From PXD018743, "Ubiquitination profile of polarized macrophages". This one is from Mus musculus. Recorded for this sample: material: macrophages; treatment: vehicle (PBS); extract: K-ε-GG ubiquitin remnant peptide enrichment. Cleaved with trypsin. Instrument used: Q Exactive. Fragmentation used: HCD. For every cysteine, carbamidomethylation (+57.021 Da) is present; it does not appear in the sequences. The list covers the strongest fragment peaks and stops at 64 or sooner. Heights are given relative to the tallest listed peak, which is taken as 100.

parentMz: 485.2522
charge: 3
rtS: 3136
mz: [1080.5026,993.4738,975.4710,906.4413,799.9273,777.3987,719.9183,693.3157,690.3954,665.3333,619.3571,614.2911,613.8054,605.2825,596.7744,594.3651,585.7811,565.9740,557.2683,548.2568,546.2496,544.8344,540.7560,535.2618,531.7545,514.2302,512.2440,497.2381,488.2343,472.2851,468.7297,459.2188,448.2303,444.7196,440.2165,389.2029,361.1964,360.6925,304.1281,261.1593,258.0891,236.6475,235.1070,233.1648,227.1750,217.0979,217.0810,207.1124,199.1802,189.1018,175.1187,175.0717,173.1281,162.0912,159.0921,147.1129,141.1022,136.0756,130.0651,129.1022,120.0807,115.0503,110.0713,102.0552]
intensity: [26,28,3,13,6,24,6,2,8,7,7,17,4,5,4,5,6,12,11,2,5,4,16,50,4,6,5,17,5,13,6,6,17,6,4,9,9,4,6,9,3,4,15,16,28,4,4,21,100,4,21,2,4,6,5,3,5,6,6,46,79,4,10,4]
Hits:
1) LLFSSEK[GG]SSWR | 99%
Theoretical neutral mass: 1452.7361 Da; Matched intensity: 71%; Protein: Ubiquitin carboxyl-terminal hydrolase MINDY-3 (Mindy3, Q9CV28); Residues: 65-75; Taxon: Mus musculus; Order taken from the database: none
Assigned peaks: 102.0552 (imm. E) | 120.0807 (imm. F) | 159.0921 (imm. W) | 175.0717 (SS internal) | 175.1187 (y1) | 199.1802 (a2) | 207.1124 (FS-CO internal) | 217.0810 (SE internal) | 217.0979 (FS-H2O internal) | 227.1750 (b2) | 233.1648 (LF-CO internal) | 235.1070 (FS internal) | 261.1593 (LF internal) | 361.1964 (y2) | 389.2029 (y5^2) | 444.7196 (y6-H2O^2) | 448.2303 (y3) | 459.2188 (SEK[GG] internal) | 488.2343 (y7-H2O^2) | 497.2381 (y7^2) | 531.7545 (y8-H2O^2) | 535.2618 (y4) | 540.7560 (y8^2) | 546.2496 (SSEK[GG] internal) | 605.2825 (y9-H2O^2) | 614.2911 (y9^2) | 777.3987 (y5) | 906.4413 (y6) | 975.4710 (y7-H2O) | 993.4738 (y7) | 1080.5026 (y8)